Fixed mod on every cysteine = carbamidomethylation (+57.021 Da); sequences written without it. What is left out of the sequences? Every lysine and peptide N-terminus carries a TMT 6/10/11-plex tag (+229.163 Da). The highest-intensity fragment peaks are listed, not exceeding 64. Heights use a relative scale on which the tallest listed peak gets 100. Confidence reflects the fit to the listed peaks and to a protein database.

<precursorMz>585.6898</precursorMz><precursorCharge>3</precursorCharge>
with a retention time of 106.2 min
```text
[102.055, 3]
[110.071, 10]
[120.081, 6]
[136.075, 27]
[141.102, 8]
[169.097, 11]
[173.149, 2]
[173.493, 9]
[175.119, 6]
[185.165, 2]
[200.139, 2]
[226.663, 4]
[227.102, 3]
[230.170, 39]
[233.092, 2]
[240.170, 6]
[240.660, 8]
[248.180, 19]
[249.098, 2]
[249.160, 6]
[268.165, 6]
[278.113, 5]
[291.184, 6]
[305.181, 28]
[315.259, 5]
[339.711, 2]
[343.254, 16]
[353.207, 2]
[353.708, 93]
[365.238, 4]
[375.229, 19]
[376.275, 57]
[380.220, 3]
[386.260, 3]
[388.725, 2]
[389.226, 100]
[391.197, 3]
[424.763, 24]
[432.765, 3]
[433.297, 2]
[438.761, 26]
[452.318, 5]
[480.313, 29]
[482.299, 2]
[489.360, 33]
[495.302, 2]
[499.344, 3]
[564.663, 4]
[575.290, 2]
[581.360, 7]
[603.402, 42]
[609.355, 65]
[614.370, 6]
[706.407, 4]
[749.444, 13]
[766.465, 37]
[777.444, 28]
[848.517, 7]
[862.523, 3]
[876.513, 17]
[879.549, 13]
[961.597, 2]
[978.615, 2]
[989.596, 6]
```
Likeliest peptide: LHEPAVLYNLK
Confidence: 0.99
Modifications: only the fixed ones
Formula: C77[13C]8H137N17[15N]2O20
Monoisotopic mass: 1754.0496 Da
Precursor error: -1.2 ppm
Explained intensity: 83%
Backbone bonds with an ion: 10 of 10
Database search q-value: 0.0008
Measured neutral mass: 1754.048 Da
Residues the ladder does not order: none
Matched peaks: 376.275 (y(1)), 489.360 (y(2)), 603.402 (y(3)), 766.465 (y(4)), 879.549 (y(5)), 978.615 (y(6)), 343.254 (b(1)), 480.313 (b(2)), 240.660 (b(2)²⁺), 609.355 (b(3)), 305.181 (b(3)²⁺), 706.407 (b(4)), 353.708 (b(4)²⁺), 777.444 (b(5)), 389.226 (b(5)²⁺), 876.513 (b(6)), 438.761 (b(6)²⁺), 989.596 (b(7)), 495.302 (b(7)²⁺), 749.444 (y(4)-NH3), 862.523 (y(5)-NH3), 961.597 (y(6)-NH3), 380.220 (b(5)-H2O²⁺), 315.259 (a(1)), 452.318 (a(2)), 581.360 (a(3)), 848.517 (a(6)), 141.102 (int(PA-CO)), 169.097 (int(PA)), 227.102 (int(EP)), 268.165 (int(PAV)), 278.113 (int(YN)), 391.197 (int(LYN)), 102.055 (imm(E)), 110.071 (imm(H)), 136.075 (imm(Y)), 230.170 (whole tag)

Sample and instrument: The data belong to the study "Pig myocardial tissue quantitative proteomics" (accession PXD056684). The sample material stems from Sus scrofa domesticus. Conditions of this sample: strain: Large White; material: myocardial tissue. Cleaved with trypsin. The peptide ions were fragmented by HCD; the mass spectrometer was Orbitrap Fusion.